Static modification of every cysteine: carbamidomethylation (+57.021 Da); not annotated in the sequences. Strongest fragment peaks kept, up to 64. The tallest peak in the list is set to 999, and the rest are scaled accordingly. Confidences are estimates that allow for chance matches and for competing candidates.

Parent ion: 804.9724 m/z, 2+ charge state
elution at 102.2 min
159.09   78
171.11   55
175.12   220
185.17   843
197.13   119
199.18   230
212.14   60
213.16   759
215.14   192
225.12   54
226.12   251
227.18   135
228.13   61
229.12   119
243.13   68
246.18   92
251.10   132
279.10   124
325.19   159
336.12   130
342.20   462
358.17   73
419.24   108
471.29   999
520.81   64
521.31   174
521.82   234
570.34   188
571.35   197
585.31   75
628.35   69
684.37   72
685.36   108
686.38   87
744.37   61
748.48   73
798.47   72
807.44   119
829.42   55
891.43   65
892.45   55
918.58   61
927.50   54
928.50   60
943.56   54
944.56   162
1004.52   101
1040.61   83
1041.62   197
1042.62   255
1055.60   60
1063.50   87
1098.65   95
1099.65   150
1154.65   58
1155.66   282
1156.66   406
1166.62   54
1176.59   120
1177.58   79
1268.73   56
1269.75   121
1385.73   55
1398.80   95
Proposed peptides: {"LVEIGGPPYLVPQVK": "99%"}
Elemental formula: C77H125N17O20
Calculated monoisotopic mass: 1607.9287 Da
Mass error: +1.0 ppm
Protein: DUF1907 domain-containing protein (101745847, A0A8R2QUA0)
Position in protein: 93-107
Neutral mass: 1607.930 Da
Order not shown by the fragments: L1-V2, P8-V11, P12-Q13, V14-K15
Annotated peaks: 471.29: y4; 185.17: a2; 213.16: b2; 342.20: b3; 325.19: internal VPQ; 246.18: y2; 1040.61: y9; 358.17: internal PPY; 520.81: y9 2+; 228.13: internal IGG; 1154.65: y11; 943.56: y8

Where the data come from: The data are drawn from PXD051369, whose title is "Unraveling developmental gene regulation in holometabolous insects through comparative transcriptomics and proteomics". organism=Bombyx mori. Experimental condition: material: whole animal; time: egg, freshly laid (white); stage: egg. The proteins were cleaved with trypsin. Instrument: Orbitrap Exploris 480, HCD.